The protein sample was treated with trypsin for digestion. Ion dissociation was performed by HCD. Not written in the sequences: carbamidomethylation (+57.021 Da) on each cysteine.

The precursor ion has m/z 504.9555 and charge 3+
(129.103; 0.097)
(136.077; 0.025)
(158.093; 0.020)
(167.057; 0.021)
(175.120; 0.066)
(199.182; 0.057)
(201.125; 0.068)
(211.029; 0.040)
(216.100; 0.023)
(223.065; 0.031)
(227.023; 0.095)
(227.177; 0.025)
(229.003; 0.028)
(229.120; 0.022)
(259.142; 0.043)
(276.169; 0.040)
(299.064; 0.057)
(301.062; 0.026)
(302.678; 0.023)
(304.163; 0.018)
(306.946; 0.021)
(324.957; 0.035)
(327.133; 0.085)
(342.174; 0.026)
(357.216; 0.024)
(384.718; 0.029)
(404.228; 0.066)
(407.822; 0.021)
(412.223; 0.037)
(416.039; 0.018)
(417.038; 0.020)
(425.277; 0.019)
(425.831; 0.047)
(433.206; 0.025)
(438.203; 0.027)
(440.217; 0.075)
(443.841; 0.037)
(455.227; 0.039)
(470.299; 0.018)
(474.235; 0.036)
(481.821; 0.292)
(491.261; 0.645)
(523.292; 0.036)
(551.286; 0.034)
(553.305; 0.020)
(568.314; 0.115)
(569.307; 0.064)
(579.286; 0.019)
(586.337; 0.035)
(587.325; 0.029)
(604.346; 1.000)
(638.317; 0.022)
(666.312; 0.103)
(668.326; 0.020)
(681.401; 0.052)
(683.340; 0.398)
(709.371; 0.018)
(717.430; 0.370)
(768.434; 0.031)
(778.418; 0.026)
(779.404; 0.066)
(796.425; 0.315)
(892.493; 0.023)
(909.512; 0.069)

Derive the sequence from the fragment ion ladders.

From precursor m/z 504.9555 and charge 3+, the neutral mass comes to 1511.845 Da.

y ions read from the C-terminal end; the starting point is water plus a proton (19.018):
y1 175.120: +156.102 = R
y2 276.169: +101.049 = T
y3 404.228: +128.059 = Q
y4 491.261: +87.033 = S
y5 604.346: +113.085 = L/I
y6 717.430: +113.084 = L/I
The gap from the last y ion to the whole peptide (MH+) is 795.42, which corresponds to an open gap

The b-ion series, read from the N-terminus, with a start of 1.007 (one proton):
b2 229.120: +228.113 = a gap consistent with D + L/I, or E + V, or M + P
b3 357.216: +128.096 = K
b 683.340: +326.124 = a gap consistent with Y + Y
b 796.425: +113.085 = L/I
b 909.512: +113.087 = L/I

What the steps support is <gap 228.113>K<gap 326.124>LLLSQTR; they leave the rest open. L stands for leucine or isoleucine, which have the same mass.

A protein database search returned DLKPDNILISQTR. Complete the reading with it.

- DL: calculated 228.111, observed 228.113
- PDN: calculated 326.123, observed 326.124
The whole peptide comes to 1511.831 Da, against 1511.845 measured.

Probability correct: 99%
Peaks accounted for: 175.120 is y1 | 276.169 is y2 | 404.228 is y3 | 491.261 is y4 | 604.346 is y5 | 302.678 is y5(2+) | 717.430 is y6 | 229.120 is b2 | 357.216 is b3 | 683.340 is b6 | 342.174 is b6(2+) | 796.425 is b7 | 909.512 is b8 | 158.093 is y1-17 | 259.142 is y2-17 | 474.235 is y4-17 | 586.337 is y5-18 | 551.286 is b5-18 | 666.312 is b6-17 | 778.418 is b7-18 | 779.404 is b7-17 | 201.125 is a2 | 768.434 is a7 | 199.182 is int(IL-28) | 216.100 is int(SQ) | 227.177 is int(IL) | 327.133 is int(PDN) | 440.217 is int(PDNI) | 455.227 is int(KPDN) | 553.305 is int(PDNIL)